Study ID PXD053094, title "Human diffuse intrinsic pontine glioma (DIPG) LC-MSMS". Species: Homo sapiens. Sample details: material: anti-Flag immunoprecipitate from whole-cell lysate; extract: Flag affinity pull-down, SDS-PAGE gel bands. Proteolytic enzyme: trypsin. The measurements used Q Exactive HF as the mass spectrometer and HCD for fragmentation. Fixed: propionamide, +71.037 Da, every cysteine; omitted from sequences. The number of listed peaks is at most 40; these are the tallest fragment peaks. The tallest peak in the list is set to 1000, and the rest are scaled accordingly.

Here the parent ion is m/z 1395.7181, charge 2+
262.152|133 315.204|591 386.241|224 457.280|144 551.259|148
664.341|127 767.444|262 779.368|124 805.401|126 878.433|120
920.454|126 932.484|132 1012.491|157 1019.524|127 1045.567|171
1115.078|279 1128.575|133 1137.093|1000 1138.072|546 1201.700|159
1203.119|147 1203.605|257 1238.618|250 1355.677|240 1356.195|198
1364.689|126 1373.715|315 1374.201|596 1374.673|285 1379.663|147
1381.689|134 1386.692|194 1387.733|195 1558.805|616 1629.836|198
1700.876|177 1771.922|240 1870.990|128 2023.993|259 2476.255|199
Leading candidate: unidentified